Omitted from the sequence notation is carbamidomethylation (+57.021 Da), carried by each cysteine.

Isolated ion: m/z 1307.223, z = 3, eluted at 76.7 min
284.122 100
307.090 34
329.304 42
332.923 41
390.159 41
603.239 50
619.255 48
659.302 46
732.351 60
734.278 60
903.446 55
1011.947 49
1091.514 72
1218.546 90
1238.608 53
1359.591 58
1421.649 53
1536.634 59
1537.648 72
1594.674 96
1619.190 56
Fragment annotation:
ion	m/z
y8	903.446
y10	1091.514
y12	1359.591
y21(2+)	1218.546
y26(2+)	1536.634
b6	619.255
b7	732.351
b28(2+)	1594.674
internal PGE	284.122
internal PGEFLD	659.302
Candidate: MGPGEFLDTM[+15.9949]ICDGLEDTFNHYHMGMTAENIAER isolated at M+1
Reliability: uncertain, 45%
Other contenders: MGPGEFLDTM[+15.9949]ICDGLEDTFN[+0.9840]HYHMGMTAENIAER, outside chance, 10%
A deamidated peptide is hard to tell from a heavier isotope of the unmodified one.
Neutral mass: 3918.647 Da (M+1 peak)

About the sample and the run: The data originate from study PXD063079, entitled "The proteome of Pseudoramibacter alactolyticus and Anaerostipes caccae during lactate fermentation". Organisms in this study: Anaerostipes caccae and Pseudoramibacter alactolyticus. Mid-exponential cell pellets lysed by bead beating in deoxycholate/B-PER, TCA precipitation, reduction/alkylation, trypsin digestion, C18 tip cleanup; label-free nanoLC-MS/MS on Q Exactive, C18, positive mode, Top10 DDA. Recorded for this sample: material: cells; time: mid-exponential phase. Peptides were generated by digestion with trypsin. Fragmentation was carried out by HCD, with Q Exactive as the instrument.